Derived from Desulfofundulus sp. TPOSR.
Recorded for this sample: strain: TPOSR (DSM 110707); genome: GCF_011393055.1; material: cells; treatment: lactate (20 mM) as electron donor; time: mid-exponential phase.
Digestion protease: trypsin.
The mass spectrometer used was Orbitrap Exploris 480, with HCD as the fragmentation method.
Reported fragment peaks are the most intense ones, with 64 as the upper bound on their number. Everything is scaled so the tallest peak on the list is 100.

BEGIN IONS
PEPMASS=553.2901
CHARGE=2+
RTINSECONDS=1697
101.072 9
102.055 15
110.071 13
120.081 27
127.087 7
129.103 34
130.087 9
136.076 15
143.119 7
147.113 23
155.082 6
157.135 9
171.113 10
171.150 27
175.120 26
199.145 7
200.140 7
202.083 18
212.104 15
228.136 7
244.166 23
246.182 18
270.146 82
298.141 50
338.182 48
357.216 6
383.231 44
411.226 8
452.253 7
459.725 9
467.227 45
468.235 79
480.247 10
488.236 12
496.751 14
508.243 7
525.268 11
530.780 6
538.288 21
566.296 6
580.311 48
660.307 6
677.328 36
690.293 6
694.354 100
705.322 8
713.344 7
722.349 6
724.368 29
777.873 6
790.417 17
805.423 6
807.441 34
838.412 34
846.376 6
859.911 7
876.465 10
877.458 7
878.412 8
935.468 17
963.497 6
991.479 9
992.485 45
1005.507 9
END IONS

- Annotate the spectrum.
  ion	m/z
y1 +K	147.113
y2 +V	246.182
y4 +YE	538.288
y5 +W	724.368
y6 +N	838.412
y7 +P	935.468
y7²⁺	468.235
y8 +G	992.485
y8²⁺	496.751
b2 +LG	171.113
y1-H2O	129.103
y1-NH3	130.087
y3-H2O	357.216
y7-NH3²⁺	459.725
y8-NH3²⁺	488.236
b6-H2O	713.344
a2	143.119
internal PNWYE	690.293
imm(E)	102.055
imm(Y)	136.076

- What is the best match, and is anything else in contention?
  1. LGPNWYEVK | 0.99

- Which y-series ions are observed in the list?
  y1, y2, y4, y5, y6, y7 and y8.